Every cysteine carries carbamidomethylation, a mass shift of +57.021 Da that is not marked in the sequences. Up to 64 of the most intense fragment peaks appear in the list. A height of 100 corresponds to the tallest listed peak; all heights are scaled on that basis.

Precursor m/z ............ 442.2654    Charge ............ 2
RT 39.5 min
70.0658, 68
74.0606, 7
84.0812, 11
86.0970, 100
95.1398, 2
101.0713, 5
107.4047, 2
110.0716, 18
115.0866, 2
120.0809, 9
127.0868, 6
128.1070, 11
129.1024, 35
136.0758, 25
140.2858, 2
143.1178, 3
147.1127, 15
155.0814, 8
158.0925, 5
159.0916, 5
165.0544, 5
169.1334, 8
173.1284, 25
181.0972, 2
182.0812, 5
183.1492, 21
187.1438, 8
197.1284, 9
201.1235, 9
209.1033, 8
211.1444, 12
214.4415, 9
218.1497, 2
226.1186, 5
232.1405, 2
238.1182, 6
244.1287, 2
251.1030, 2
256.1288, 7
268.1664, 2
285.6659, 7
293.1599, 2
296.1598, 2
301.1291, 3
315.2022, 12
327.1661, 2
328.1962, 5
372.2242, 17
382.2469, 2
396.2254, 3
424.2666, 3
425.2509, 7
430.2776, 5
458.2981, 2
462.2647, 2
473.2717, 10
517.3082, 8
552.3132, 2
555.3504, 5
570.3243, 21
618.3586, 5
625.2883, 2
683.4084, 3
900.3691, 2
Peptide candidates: {"VTLPTGPAK": "99%"}
Modifications: none
Formula: C40H70N10O12
Calculated monoisotopic mass: 882.5175 Da
Error: -1.4 ppm
Backbone bonds with an ion: 7 of 8
Protein's organism: Saccharomyces cerevisiae
Precursor neutral mass: 882.516 Da
Residues the ladder does not order: V1-T2
Annotated peaks:
m/z 147.1127: y1
m/z 218.1497: y2
m/z 315.2022: y3
m/z 372.2242: y4
m/z 473.2717: y5
m/z 570.3243: y6
m/z 285.6659: y6^2
m/z 683.4084: y7
m/z 201.1235: b2
m/z 129.1024: y1-H2O
m/z 552.3132: y6-H2O
m/z 173.1284: a2
m/z 127.0868: internal GP-CO
m/z 155.0814: internal GP
m/z 183.1492: internal LP-CO
m/z 211.1444: internal LP
m/z 226.1186: internal GPA
m/z 238.1182: internal PTG-H2O
m/z 256.1288: internal PTG
m/z 327.1661: internal TGPA
m/z 70.0658: imm. P
m/z 74.0606: imm. T
m/z 84.0812: imm. K-NH3
m/z 86.0970: imm. L/I

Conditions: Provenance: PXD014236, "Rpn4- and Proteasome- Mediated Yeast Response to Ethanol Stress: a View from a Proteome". Material from Saccharomyces cerevisiae was analysed. Experimental condition: medium: YPD. Proteolysis: trypsin. The measurements were made on Q Exactive HF.